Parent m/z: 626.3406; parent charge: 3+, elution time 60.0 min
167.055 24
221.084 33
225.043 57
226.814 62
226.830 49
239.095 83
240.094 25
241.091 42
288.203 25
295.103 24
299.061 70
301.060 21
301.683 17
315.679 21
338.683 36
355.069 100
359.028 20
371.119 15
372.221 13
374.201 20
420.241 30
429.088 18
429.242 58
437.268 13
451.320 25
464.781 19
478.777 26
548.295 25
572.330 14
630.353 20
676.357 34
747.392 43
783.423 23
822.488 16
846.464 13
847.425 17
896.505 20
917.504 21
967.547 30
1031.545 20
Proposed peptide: (+304.21)-DQQAVAIQM(+15.99)HFLR, probability 99%
Calculated mass: 1875.9950 Da | Precursor error: +2.6 ppm | Protein match: Chalcone isomerase domain-containing protein (Bd1761, Q6MM80) | Residues: 115-127 | Organism: Bdellovibrio bacteriovorus | Observed mass: 1876.000 Da
Peak assignments:
m/z 288.20: y2
m/z 420.24: b1
m/z 548.30: b2
m/z 572.33: y4
m/z 676.36: b3
m/z 747.39: b4
m/z 783.42: y6-CH4SO
m/z 846.46: b5
m/z 847.43: y6
m/z 896.51: y7-CH4SO
m/z 917.50: b6
m/z 967.55: y8-CH4SO
m/z 1031.55: y8

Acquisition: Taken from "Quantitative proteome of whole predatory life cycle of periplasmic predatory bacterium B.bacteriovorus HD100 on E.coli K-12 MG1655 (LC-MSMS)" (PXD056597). The sample under study is from Bdellovibrio bacteriovorus HD100. Recorded for this sample: strain: HD100 and K-12 MG1655; material: cell pellet; genotype: wild type; medium: Ca/HEPES buffer. Cleavage enzyme: trypsin. The experiment used Orbitrap Fusion Lumos as its mass spectrometer.